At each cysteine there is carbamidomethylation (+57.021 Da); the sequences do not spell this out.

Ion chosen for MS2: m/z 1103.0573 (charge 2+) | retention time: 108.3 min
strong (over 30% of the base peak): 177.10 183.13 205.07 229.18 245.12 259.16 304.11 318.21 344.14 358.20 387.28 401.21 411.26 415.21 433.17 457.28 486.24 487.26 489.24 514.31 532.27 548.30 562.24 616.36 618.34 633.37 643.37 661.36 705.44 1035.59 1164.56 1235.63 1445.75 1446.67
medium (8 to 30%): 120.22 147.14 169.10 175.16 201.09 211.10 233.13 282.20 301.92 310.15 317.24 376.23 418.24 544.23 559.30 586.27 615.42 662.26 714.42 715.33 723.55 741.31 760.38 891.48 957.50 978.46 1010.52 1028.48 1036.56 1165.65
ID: GFLDEVVPLAEGSWSEATGLK [high]
Modifications: none
Elemental formula: C100H153N23O33
Theoretical neutral mass: 2204.1001 Da
Precursor error: -0.0 ppm
Bonds covered: 17 of 20
Explained peaks: Imm-F (120.22); y1 (147.14); a2 (177.10); b2 (205.07); y3 (317.24); b3 (318.21); b4-H2O (415.21); y4 (418.24); b4 (433.17); y5 (489.24); b5-H2O (544.23); b5 (562.24); y6 (618.34); a6 (633.37); b6-H2O (643.37); b6 (661.36); b6 M+1 (662.26); y7 (705.44); y14-H2O++ (714.42); y14++ (723.55); b7 (760.38); y8 (891.48); y9 (978.46); y10 (1035.59); y10 M+1 (1036.56); y11 (1164.56); y11 M+1 (1165.65); y12 (1235.63); y14 (1445.75); y14 M+1 (1446.67)

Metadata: The sample was sourced from Mycolicibacterium smegmatis. Sample conditions: material: whole cells; medium: Middlebrook 7H9; time: mid-exponential phase (OD600 0.8); genotype: wild type. Digestion: trypsin. Acquisition was done on Orbitrap Fusion. Fragments were measured at unit resolution, so match them within 0.5 m/z.